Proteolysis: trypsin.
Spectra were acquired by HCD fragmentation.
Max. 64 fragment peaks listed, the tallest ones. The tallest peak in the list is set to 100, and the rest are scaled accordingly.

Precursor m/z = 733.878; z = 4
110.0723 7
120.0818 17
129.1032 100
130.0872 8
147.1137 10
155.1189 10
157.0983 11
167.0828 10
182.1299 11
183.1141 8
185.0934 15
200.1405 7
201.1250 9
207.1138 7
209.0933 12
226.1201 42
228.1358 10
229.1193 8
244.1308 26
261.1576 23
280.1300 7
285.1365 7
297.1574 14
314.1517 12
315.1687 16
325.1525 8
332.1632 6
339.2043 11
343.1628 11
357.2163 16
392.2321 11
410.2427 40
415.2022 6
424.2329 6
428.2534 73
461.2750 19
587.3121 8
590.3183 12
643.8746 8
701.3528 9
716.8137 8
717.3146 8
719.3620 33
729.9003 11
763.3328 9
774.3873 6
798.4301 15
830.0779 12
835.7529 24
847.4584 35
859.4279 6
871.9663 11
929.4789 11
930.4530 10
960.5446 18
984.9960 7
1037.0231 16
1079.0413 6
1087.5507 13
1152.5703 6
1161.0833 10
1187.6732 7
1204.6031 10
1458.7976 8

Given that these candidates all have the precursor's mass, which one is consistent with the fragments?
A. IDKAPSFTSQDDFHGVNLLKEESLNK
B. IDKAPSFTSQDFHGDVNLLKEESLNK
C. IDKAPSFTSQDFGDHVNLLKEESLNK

B, IDKAPSFTSQDFHGDVNLLKEESLNK.

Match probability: 99%
Peak annotations:
* 147.1137 = y1
* 261.1576 = y2
* 461.2750 = y4
* 590.3183 = y5
* 719.3620 = y6
* 847.4584 = y7
* 424.2329 = y7(2+)
* 960.5446 = y8
* 1187.6732 = y10
* 643.8746 = y11(2+)
* 1458.7976 = y13
* 729.9003 = y13(2+)
* 798.4301 = y14(2+)
* 871.9663 = y15(2+)
* 929.4789 = y16(2+)
* 1037.0231 = y18(2+)
* 1087.5507 = y19(2+)
* 1161.0833 = y20(2+)
* 774.3873 = y20(3+)
* 1204.6031 = y21(2+)
* 835.7529 = y22(3+)
* 859.4279 = y23(3+)
* 229.1193 = b2
* 357.2163 = b3
* 428.2534 = b4
* 129.1032 = y1-H2O
* 130.0872 = y1-NH3
* 244.1308 = y2-NH3
* 701.3528 = y6-H2O
* 984.9960 = y17-NH3(2+)
* 1079.0413 = y19-NH3(2+)
* 1152.5703 = y20-NH3(2+)
* 339.2043 = b3-H2O
* 410.2427 = b4-H2O
* 201.1250 = a2
* 157.0983 = int. PS-CO
* 167.0828 = int. PS-H2O
* 185.0934 = int. PS
* 200.1405 = int. KA
* 228.1358 = int. NL
* 285.1365 = int. FH
* 314.1517 = int. PSF-H2O
* 315.1687 = int. DKA
* 332.1632 = int. PSF
* 110.0723 = imm. H
* 120.0818 = imm. F